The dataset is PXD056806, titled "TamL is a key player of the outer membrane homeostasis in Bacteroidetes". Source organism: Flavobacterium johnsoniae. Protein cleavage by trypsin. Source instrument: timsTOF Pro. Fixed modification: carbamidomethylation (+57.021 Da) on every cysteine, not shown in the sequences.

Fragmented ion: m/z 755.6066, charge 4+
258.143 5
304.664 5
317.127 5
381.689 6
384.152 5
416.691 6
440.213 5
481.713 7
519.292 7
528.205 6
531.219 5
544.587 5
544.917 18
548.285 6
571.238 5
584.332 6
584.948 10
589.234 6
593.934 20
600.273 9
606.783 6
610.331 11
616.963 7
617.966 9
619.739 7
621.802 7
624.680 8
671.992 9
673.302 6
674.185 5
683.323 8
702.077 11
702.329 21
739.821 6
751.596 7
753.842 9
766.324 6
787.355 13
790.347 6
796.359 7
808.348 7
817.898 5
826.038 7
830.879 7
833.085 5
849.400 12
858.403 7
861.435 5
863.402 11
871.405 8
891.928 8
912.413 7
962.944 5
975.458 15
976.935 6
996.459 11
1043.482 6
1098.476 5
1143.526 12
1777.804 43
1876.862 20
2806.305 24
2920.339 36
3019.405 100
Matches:
1. VDAFIDHHLQDSHDFVFFSDEKENK	high, 90%
PTMs: none
Molecular formula: C136H191N35O44
Taxon: Flavobacterium johnsoniae
Precursor neutral mass: 3018.397 Da
Residues whose order the peaks leave open: A3-F15, D20-K25
Labelled peaks: 381.69 = y6^2+ | 849.40 = y7 | 996.46 = y8 | 1143.53 = y9 | 621.80 = y10^2+ | 702.08 = y23^4+ | 2920.34 = y24 | 1777.80 = b15 | 1876.86 = b16 | 416.69 = y7-NH3^2+ | 258.14 = a3 | 3019.41 = p | 702.33 = y23^4+ isotope